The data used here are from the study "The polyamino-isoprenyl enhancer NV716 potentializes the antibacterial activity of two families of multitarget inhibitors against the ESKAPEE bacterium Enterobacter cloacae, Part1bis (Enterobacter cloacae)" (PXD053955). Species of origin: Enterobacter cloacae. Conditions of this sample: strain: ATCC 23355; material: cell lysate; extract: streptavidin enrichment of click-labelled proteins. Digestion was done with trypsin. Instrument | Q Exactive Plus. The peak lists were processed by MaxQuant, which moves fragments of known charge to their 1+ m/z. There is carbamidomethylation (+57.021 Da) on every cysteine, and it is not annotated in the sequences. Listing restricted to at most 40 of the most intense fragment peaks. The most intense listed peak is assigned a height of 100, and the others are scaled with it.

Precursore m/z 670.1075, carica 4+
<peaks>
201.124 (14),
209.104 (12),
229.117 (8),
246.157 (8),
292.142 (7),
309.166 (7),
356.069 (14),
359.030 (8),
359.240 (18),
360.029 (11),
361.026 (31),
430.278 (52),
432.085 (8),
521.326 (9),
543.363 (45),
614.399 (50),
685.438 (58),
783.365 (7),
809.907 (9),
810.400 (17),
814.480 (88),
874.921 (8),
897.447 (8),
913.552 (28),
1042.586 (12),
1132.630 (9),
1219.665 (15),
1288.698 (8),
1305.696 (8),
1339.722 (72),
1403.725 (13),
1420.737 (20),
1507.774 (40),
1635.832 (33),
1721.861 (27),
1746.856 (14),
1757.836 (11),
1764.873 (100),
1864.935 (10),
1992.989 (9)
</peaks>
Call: [Carbamyl]-KHVICEKPLASNSQEVEAAIALAR
Estimated probability: 0.50
Also possible: K[Carbamyl]HVICEKPLASNSQEVEAAIALAR (prob. 0.35); something unlisted (prob. 0.15)
Same sequence; the site is what is uncertain.
Species: Enterobacter cloacae
Neutral mass: 2676.401 Da
Explained peaks, taking the likeliest candidate:
mz,ion
246.157,y(2)
359.240,y(3)
430.278,y(4)
543.363,y(5)
614.399,y(6)
685.438,y(7)
814.480,y(8)
913.552,y(9)
1042.586,y(10)
309.166,b(2)
521.326,b(4)
810.400,b(6)
1219.665,b(10)
1420.737,b(12)
1507.774,b(13)
1635.832,b(14)
1764.873,b(15)
1992.989,b(17)
292.142,b(2)-NH3
1403.725,b(12)-NH3
809.907,b(14)-NH3++
1746.856,b(15)-H2O
201.124,internal EV-CO
229.117,internal EV